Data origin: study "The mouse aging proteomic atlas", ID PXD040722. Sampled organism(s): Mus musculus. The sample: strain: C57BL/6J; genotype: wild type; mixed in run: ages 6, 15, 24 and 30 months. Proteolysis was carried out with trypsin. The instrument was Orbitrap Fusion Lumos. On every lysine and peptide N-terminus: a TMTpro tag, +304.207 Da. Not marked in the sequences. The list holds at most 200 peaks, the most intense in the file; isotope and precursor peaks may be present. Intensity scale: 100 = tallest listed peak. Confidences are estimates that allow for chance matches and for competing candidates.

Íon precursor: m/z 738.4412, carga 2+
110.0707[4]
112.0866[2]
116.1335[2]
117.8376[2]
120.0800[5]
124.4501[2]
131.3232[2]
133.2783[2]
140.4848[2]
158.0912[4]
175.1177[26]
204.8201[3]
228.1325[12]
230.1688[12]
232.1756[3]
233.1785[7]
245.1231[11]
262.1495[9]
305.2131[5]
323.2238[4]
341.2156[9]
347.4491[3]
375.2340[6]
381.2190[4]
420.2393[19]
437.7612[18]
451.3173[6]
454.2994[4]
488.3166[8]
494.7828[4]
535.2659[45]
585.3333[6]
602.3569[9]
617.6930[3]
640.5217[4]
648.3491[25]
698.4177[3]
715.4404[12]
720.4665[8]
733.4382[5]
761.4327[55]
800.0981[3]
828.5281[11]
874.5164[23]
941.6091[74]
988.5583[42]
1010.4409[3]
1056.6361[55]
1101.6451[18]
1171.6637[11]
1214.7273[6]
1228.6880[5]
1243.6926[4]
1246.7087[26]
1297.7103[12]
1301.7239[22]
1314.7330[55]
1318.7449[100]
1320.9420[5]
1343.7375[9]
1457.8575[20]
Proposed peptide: DDLILNIISR (near certain)
Modified residues: only the fixed ones
Formula: C59[13C]7H115N15[15N]2O20
Theoretical neutral mass: 1474.8680 Da
Mass error: -0.1 ppm
Matched intensity: 57%
Cleavages seen: 9 of 9
Neutral mass: 1474.868 Da
Annotated peaks:
y8	941.6091
y9	1056.6361
b4	761.4327
b2	535.2659
b6	988.5583
y1	175.1177
b3	648.3491
b5	874.5164
b1	420.2393
b7	1101.6451
int LN	228.1325
y6	715.4404
y7	828.5281
y2-NH3	245.1231
y2	262.1495
y5	602.3569
int ILN	341.2156
y4	488.3166
y5-NH3	585.3333
b8	1214.7273
y3	375.2340
cleaved tag	305.2131
a4	733.4382
int LILN	454.2994
y1-NH3	158.0912
y6-NH3	698.4177
imm R-NH3	112.0866